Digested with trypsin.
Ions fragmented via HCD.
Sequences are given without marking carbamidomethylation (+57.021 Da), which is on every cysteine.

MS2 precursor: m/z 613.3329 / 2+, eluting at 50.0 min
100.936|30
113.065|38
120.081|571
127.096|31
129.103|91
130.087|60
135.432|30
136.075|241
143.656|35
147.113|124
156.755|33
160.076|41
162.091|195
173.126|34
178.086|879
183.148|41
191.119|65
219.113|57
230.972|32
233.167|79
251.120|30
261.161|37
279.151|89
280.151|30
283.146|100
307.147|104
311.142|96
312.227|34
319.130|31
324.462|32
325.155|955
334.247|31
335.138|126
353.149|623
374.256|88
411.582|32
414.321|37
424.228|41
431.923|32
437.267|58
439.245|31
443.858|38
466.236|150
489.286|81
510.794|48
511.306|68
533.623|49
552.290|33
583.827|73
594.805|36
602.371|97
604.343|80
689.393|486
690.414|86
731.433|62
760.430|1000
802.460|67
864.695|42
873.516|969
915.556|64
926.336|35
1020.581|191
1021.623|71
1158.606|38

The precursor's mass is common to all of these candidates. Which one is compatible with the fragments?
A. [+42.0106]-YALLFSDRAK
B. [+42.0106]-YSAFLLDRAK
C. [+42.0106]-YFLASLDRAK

[+42.0106]-YFLASLDRAK, listed as C. Count of matched b and y ions: 5 for A, 6 for B and 12 for C.

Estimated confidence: confident
Assignments: {"y1": 147.113, "y3": 374.256, "y4": 489.286, "y5": 602.371, "y6": 689.393, "y7": 760.430, "y8": 873.516, "y8++": 437.267, "y9": 1020.581, "y9++": 510.794, "b2": 353.149, "b3": 466.236, "y1-H2O": 129.103, "y1-NH3": 130.087, "b2-H2O": 335.138, "a1": 178.086, "a2": 325.155, "FL-CO internal": 233.167, "FL internal": 261.161, "F immonium": 120.081, "Y immonium": 136.075}